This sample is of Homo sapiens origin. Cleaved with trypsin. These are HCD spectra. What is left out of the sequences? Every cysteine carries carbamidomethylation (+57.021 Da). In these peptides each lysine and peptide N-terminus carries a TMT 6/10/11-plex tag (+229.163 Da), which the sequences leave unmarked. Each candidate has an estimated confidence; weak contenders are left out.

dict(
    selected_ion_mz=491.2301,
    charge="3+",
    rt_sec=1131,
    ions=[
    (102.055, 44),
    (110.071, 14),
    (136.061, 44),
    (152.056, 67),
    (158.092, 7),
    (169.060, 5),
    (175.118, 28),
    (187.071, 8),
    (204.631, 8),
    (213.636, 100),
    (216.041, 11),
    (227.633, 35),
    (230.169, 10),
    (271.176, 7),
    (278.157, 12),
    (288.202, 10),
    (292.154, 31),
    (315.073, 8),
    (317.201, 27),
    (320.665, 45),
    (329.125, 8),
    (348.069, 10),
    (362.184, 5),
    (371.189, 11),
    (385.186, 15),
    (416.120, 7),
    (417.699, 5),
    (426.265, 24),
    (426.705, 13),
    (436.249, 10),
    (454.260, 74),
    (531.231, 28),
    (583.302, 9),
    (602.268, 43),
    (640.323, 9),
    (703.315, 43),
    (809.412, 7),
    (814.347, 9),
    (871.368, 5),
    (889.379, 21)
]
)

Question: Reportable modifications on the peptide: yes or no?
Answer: Yes, namely phosphorylation on Y8.

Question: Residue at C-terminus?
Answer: Arginine, written R.

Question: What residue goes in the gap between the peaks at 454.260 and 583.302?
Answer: The gap amounts to 129.042; the matching residue is glutamate (E) at residue mass 129.043.

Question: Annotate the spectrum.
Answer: 175.118 = y1, 288.202 = y2, 531.231 = y3, 602.268 = y4, 703.315 = y5, 889.379 = y7, 317.201 = b1, 454.260 = b2, 227.633 = b2++, 583.302 = b3, 292.154 = b3++, 640.323 = b4, 320.665 = b4++, 385.186 = b5++, 158.092 = y1-NH3, 271.176 = y2-NH3, 814.347 = y6-H2O, 871.368 = y7-H2O, 436.249 = b2-H2O, 426.705 = b6-H2O++, 426.265 = a2, 169.060 = int EG-H2O, 187.071 = int EG, 315.073 = int AY[Phospho], 416.120 = int TAY[Phospho], 102.055 = immonium E, 110.071 = immonium H, 216.041 = immonium Y(ph), 230.169 = whole tag

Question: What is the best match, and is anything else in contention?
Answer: SHEGETAY[Phospho]IR, 99%

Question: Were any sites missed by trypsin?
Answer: Zero missed sites.

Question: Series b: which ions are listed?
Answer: b1, b2, b3, b4 and b5.

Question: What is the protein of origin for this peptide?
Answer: Serine/arginine-rich splicing factor 1 (SRSF1, Q07955), residues 182 to 191.